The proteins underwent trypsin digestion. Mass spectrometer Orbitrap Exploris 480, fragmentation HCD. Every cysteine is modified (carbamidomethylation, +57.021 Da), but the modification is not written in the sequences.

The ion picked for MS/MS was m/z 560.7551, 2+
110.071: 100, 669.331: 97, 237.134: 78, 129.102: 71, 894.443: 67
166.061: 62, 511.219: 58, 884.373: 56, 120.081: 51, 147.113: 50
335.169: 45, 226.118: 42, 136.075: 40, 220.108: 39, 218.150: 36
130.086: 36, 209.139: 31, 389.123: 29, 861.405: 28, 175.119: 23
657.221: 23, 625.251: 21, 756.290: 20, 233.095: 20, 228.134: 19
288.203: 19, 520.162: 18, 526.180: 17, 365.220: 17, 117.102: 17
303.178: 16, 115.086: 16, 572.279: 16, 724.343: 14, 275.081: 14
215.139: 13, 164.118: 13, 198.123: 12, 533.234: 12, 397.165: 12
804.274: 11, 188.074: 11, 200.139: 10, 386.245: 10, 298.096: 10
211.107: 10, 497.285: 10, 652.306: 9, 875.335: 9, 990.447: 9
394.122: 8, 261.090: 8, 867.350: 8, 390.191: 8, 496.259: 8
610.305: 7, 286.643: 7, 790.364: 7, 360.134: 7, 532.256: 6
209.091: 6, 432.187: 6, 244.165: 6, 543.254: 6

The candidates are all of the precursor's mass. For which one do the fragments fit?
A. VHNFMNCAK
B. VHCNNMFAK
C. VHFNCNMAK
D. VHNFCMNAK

Option B. Count the b and y ions that match: 5 for A, 12 for B, 5 for C and 5 for D.

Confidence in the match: high, 99%
Peaks accounted for: 110.071 is immonium H | 120.081 is immonium F | 129.102 is y1-H2O | 130.086 is y1-NH3 | 147.113 is y1 | 200.139 is y2-H2O | 209.139 is a2 | 218.150 is y2 | 237.134 is b2 | 360.134 is internal NNM | 365.220 is y3 | 389.123 is internal CNN | 397.165 is b3 | 496.259 is y4 | 511.219 is y8^2+ | 520.162 is internal CNNM | 526.180 is internal HCNN | 610.305 is y5 | 625.251 is b5 | 724.343 is y6 | 756.290 is b6 | 867.350 is y7-NH3 | 884.373 is y7